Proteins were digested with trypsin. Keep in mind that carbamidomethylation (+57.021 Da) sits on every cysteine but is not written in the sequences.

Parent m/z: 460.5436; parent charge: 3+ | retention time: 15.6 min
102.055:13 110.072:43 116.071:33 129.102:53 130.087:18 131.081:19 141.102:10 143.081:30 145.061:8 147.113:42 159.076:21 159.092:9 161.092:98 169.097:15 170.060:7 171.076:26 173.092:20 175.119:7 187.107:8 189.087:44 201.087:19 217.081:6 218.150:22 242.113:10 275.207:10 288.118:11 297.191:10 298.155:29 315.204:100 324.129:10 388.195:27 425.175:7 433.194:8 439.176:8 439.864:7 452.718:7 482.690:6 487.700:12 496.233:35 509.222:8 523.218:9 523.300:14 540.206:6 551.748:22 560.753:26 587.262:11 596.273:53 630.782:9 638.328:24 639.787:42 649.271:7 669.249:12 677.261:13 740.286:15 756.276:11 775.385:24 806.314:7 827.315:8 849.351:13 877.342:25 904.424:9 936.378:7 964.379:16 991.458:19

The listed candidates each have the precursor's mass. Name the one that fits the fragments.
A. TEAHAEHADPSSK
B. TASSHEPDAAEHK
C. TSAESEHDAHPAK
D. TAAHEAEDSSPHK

C, that is, TSAESEHDAHPAK.

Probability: 0.99
Identified fragments:
147.113 y1
218.150 y2
315.204 y3
523.300 y5
638.328 y6
775.385 y7
388.195 y7^2
904.424 y8
452.718 y8^2
991.458 y9
496.233 y9^2
560.753 y10^2
596.273 y11^2
639.787 y12^2
189.087 b2
129.102 y1-H2O
130.087 y1-NH3
297.191 y3-H2O
551.748 y10-H2O^2
587.262 y11-H2O^2
630.782 y12-H2O^2
171.076 b2-H2O
242.113 b3-H2O
161.092 a2
131.081 int(SA-CO)
141.102 int(PA-CO)
159.076 int(SA)
169.097 int(PA)
173.092 int(AE-CO)
201.087 int(AE)
217.081 int(ES)
288.118 int(SAE)
324.129 int(HDA)
102.055 imm(E)
110.072 imm(H)